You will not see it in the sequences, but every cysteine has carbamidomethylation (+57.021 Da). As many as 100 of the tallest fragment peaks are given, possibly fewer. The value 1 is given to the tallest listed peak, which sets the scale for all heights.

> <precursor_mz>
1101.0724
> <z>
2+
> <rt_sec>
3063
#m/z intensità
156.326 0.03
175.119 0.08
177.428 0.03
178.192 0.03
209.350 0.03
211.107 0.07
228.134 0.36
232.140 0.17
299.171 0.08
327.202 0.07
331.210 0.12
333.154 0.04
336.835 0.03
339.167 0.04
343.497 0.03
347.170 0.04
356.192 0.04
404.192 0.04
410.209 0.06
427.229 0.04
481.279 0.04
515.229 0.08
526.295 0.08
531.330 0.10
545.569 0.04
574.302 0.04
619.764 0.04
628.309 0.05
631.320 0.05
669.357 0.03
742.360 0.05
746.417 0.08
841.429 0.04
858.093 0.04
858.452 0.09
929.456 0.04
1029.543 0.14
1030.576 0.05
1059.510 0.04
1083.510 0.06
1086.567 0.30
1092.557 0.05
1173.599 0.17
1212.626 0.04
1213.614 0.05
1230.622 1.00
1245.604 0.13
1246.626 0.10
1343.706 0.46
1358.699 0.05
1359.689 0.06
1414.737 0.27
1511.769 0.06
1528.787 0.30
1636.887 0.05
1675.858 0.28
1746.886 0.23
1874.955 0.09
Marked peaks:
175.12  y1
232.14  y2
331.21  y3
531.33  y5
746.42  y7
1029.54  y9
1086.57  y10
1173.60  y11
1230.62  y12
1343.71  y13
1414.74  y14
1528.79  y15
1675.86  y16
1746.89  y17
1874.96  y18
228.13  b2
327.20  b3
526.30  b5
858.45  b8
1212.63  y12-18
1511.77  y15-17
929.46  y18-17^2+
211.11  b2-17
841.43  b8-17
1092.56  p-17^2+
299.17  int. VQA
333.15  int. AFN
347.17  int. QAF
356.19  int. QVQ
404.19  int. AFNA
427.23  int. QVQA
Putative IDs:
#1 VQVQAFNAIGSGPWSQTVVGR (0.99)
Chemical formula: C98H153N29O29
Error: -3.9 ppm
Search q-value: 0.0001
Species: Homo sapiens
Stretches of unproven order: V1-Q2, P13-W14, S15-Q16, T17-V18

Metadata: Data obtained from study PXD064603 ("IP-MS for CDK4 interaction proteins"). Sample origin: Homo sapiens. Flag immunoprecipitation-mass spectrometry was used to find proteins that interact with CDK4, seeking deubiquitinases that control CDK4 stability. HEK-293T cells were transfected with Flag-tagged CDK4 or an empty Flag vector and the anti-Flag pull-downs were compared. Digest: trypsin. Fragmentation: HCD; instrument: Orbitrap Fusion Lumos.